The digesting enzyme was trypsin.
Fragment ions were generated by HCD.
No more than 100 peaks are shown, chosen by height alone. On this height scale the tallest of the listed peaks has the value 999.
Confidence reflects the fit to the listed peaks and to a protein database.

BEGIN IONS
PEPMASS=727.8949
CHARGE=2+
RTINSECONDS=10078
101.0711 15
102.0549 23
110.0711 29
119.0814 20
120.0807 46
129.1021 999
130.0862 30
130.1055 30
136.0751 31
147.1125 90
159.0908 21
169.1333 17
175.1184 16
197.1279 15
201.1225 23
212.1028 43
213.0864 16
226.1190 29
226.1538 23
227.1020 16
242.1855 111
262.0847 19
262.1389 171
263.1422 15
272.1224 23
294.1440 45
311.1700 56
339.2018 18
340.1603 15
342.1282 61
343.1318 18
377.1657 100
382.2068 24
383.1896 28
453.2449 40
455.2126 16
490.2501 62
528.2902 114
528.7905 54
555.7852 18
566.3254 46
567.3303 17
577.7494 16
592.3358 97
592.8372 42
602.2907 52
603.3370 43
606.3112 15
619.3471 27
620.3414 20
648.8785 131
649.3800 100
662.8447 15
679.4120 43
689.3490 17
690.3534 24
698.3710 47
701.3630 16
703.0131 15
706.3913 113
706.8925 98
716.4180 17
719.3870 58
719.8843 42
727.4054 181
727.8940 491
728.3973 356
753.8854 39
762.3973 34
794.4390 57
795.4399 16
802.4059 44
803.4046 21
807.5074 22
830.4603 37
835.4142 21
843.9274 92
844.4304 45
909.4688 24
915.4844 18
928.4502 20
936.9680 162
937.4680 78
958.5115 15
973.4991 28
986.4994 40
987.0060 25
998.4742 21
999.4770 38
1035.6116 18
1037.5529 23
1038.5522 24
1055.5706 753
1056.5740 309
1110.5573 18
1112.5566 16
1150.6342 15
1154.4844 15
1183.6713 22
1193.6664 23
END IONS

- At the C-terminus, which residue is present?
  The residue is lysine (K).

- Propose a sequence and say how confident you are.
  [Carbamyl]-DLKPQNLLIDDK (99%)

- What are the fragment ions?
  147.1125 is y1 | 262.1389 is y2 | 377.1657 is y3 | 490.2501 is y4 | 603.3370 is y5 | 716.4180 is y6 | 830.4603 is y7 | 958.5115 is y8 | 1055.5706 is y9 | 528.2902 is y9(2+) | 1183.6713 is y10 | 592.3358 is y10(2+) | 648.8785 is y11(2+) | 272.1224 is b2 | 129.1021 is y1-H2O | 130.0862 is y1-NH3 | 1037.5529 is y9-H2O | 1038.5522 is y9-NH3 | 382.2068 is b3-H2O | 383.1896 is b3-NH3 | 719.3870 is parent-NH3(2+) | 727.8940 is parent(2+) | 340.1603 is internal-PQN | 453.2449 is internal-PQNL | 566.3254 is internal-PQNLL | 679.4120 is internal-PQNLLI | 101.0711 is Imm-Q | 130.1055 is y1-H2O iso1 | 263.1422 is y2 iso1 | 528.7905 is y9(2+) iso1 | 567.3303 is internal-PQNLL iso1 | 592.8372 is y10(2+) iso1 | 649.3800 is y11(2+) iso1 | 719.8843 is parent-NH3(2+) iso1 | 728.3973 is parent(2+) iso1 | 1056.5740 is y9 iso1

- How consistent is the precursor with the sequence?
  Theory gives m/z 727.8961; the error is then -1.7 ppm.

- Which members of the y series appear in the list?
  y1, y2, y3, y4, y5, y6, y7, y8, y9, y10 and y11.

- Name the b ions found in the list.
  b2.

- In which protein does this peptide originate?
  Cyclin-dependent kinase 1 (CDK1, P06493), residues 128 to 139.